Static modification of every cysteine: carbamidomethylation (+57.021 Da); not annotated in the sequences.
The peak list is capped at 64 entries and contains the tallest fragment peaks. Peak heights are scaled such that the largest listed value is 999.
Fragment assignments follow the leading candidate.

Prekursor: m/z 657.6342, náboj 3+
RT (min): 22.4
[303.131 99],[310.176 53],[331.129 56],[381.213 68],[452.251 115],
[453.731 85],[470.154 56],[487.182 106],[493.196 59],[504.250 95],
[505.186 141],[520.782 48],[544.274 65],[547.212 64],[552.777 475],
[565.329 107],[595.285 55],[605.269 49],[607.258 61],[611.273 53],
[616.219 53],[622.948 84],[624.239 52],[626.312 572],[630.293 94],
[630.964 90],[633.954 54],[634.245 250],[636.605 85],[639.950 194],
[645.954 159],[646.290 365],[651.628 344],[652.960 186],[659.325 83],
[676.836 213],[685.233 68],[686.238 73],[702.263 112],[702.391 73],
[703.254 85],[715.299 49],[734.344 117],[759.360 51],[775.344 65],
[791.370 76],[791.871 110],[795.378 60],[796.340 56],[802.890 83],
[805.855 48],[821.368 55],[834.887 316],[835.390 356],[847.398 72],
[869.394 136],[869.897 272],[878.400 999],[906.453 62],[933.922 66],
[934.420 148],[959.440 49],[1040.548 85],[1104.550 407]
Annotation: 310.176 -> y2; 381.213 -> y3; 452.251 -> y4; 565.329 -> y5; 702.391 -> y6; 906.453 -> y8; 453.731 -> y8 2+; 504.250 -> y9 2+; 1104.550 -> y10; 552.777 -> y10 2+; 626.312 -> y11 2+; 676.836 -> y12 2+; 734.344 -> y13 2+; 791.370 -> y14 2+; 834.887 -> y15 2+; 878.400 -> y16 2+; 303.131 -> b3; 1040.548 -> y10-CH4SO; 520.782 -> y10-CH4SO 2+; 802.890 -> y15-CH4SO 2+; 869.394 -> y16-H2O 2+; 869.897 -> y16-NH3 2+; 933.922 -> y17-NH3 2+; 487.182 -> b5-NH3; 702.263 -> b7-H2O; 703.254 -> b7-NH3; 651.628 -> precursor-H2O 3+; 791.871 -> y14 2+ isotope; 835.390 -> y15 2+ isotope; 934.420 -> y17-NH3 2+ isotope
Call: SQSSNDTFPTGM[Oxidation]HIAAYK - confident
Calculated monoisotopic mass: 1969.8840 Da
Error: -1.6 ppm
Matched intensity: 66%
Backbone bonds with an ion: 14 of 17
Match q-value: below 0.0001
From protein: Fumarate hydratase class II (fumC, A0ABY0LU02)
Residues: 138-155

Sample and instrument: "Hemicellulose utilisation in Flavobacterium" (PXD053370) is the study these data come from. Organism of origin: Flavobacterium sp. F52. Experimental condition: strain: DSM2064 (UW101); material: whole cells; medium: minimal A medium with xyloglucan. The proteins had been digested by trypsin. Spectra were acquired on Orbitrap Fusion.